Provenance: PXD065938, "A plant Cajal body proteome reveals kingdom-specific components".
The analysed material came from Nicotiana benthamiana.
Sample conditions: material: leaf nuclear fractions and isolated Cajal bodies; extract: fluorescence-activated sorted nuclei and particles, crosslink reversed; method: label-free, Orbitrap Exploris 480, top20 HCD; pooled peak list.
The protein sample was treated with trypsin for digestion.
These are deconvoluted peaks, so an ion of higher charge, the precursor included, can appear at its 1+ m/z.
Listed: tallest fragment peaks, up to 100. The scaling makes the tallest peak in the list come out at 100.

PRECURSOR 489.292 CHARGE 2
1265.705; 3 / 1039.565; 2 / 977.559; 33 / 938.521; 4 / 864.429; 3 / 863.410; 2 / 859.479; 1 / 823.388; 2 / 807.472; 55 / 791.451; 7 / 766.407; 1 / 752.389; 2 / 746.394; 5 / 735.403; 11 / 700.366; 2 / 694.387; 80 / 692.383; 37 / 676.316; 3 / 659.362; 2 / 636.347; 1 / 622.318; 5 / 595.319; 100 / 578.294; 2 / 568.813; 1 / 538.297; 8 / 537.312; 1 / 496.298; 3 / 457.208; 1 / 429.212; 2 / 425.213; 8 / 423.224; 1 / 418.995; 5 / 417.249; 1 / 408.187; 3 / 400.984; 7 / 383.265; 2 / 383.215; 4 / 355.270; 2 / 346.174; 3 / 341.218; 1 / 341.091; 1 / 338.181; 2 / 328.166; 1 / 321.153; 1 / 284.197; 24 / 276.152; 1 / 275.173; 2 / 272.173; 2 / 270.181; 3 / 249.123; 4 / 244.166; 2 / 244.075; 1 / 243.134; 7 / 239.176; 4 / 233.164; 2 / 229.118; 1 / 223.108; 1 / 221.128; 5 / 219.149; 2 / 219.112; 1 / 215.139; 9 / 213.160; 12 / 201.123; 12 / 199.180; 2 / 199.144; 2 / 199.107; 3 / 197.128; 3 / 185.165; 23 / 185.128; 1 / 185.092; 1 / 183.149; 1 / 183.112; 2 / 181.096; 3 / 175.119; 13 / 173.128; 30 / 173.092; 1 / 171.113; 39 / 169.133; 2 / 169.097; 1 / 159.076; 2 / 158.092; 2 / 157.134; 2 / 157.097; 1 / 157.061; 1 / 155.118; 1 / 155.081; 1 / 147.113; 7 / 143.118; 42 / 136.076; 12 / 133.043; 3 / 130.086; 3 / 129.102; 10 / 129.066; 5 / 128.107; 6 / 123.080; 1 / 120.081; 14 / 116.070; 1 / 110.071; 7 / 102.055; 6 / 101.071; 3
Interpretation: AVIVGISYR
Posterior probability: 99%
Next best: n/a
Elemental formula: C45H76N12O12 | Explained intensity: 62% | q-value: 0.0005 | Observed mass: 976.569 Da
Fragment annotation:
129.102	internal-VG-CO
136.076	Imm-Y
143.118	a2
157.097	internal-VG
158.092	y1-NH3
171.113	b2
173.128	internal-IS-CO
175.119	y1
183.112	internal-IS-H2O
185.165	internal-VI-CO
201.123	internal-IS
213.160	internal-VI
270.181	internal-IVG
284.197	b3
321.153	y2-NH3
338.181	y2
355.270	a4
383.265	b4
408.187	y3-NH3
425.213	y3
538.297	y4
578.294	y5-NH3
595.319	y5
694.387	y6
807.472	y7